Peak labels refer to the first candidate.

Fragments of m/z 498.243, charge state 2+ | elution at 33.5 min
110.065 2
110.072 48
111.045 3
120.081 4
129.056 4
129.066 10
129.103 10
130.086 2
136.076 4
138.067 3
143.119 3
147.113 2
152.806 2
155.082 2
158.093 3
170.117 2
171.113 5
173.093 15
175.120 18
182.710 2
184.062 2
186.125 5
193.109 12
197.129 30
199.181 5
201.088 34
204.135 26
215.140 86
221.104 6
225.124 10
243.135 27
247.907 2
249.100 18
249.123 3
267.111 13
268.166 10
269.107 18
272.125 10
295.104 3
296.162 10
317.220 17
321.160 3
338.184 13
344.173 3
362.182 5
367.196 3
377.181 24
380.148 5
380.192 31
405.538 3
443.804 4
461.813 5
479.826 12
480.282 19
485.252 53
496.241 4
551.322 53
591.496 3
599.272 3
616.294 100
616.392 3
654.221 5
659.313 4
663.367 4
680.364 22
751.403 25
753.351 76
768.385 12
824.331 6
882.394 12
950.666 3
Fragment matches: 175.120 -> y1; 338.184 -> y2; 485.252 -> y3; 616.294 -> y4; 753.351 -> y5; 377.181 -> y5++; 882.394 -> y6; 243.135 -> b2; 380.192 -> b3; 158.093 -> y1-NH3; 321.160 -> y2-NH3; 599.272 -> y4-NH3; 225.124 -> b2-H2O; 362.182 -> b3-H2O; 215.140 -> a2; 249.100 -> internal-EH-H2O; 267.111 -> internal-EH; 269.107 -> internal-HM; 110.072 -> Imm-H; 120.081 -> Imm-F; 136.076 -> Imm-Y
Possible sequences:
1) IEHMFYR | very strong, 99%
Modifications: none; Explained intensity: 57%; Cleavages seen: 6 of 6; Precursor neutral mass: 994.471 Da

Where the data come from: The biological source of the sample is Homo sapiens. Fragmentation type: HCD.